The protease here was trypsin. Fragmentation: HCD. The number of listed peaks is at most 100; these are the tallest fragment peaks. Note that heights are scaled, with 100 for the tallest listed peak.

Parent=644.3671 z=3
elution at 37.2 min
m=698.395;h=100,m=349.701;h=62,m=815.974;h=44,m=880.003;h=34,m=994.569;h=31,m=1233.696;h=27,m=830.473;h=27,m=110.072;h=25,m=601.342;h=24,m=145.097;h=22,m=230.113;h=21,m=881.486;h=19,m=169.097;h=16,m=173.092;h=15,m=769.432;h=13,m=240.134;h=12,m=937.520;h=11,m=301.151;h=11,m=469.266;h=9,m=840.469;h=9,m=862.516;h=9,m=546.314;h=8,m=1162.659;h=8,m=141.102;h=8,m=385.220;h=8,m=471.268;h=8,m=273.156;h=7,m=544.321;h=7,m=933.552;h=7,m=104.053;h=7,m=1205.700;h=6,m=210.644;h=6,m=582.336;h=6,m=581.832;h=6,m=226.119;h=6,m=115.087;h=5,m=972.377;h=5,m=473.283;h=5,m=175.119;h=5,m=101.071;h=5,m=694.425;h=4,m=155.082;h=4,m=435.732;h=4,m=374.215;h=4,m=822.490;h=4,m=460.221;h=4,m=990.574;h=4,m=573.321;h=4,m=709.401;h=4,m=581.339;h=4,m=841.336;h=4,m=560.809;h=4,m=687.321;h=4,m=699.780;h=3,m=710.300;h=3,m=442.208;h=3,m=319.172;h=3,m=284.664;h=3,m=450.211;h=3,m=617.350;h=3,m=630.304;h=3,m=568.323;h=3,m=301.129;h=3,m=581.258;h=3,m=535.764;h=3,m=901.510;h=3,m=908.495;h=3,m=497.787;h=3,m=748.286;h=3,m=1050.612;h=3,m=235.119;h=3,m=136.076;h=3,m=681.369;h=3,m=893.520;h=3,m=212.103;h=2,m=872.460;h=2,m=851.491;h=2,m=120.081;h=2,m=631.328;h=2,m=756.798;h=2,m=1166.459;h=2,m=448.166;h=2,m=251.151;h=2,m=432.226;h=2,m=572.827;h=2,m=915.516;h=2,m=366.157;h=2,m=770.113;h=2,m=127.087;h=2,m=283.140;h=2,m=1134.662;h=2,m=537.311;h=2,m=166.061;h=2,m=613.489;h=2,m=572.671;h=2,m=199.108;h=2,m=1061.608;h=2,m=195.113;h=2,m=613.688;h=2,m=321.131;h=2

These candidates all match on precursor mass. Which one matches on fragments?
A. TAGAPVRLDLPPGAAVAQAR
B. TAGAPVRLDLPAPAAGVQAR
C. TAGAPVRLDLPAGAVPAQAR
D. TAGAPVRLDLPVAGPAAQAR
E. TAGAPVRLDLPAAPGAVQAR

E.

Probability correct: 0.99
Ion assignments: [(101.071, "immonium Q"), (141.102, "internal AP-CO"), (145.097, "a(2)"), (155.082, "b(2)-H2O"), (169.097, "internal AP"), (173.092, "b(2)"), (175.119, "y(1)"), (212.103, "b(3)-H2O"), (226.119, "internal GAP"), (230.113, "b(3)"), (240.134, "internal PAA"), (273.156, "a(4)"), (283.140, "b(4)-H2O"), (301.151, "b(4)"), (349.701, "y(7)++"), (374.215, "y(3)"), (385.220, "y(8)++"), (469.266, "y(10)++"), (473.283, "y(4)"), (497.787, "b(10)++"), (537.311, "b(11)-H2O++"), (544.321, "y(5)"), (546.314, "b(11)++"), (572.827, "b(12)-H2O++"), (573.321, "b(12)-NH3++"), (581.339, "internal PVRLD"), (581.832, "b(12)++"), (582.336, "b(12)++ 13C"), (601.342, "y(6)"), (617.350, "b(13)++"), (681.369, "y(7)-NH3"), (694.425, "internal PVRLDL"), (698.395, "y(7)"), (709.401, "y(14)-NH3++"), (769.432, "y(8)"), (815.974, "y(16)++"), (840.469, "y(9)"), (851.491, "y(17)++"), (880.003, "y(18)++"), (881.486, "b(9)"), (915.516, "y(19)++"), (937.520, "y(10)"), (994.569, "b(10)"), (1050.612, "y(11)"), (1134.662, "a(12)"), (1162.659, "b(12)"), (1205.700, "a(13)"), (1233.696, "b(13)")]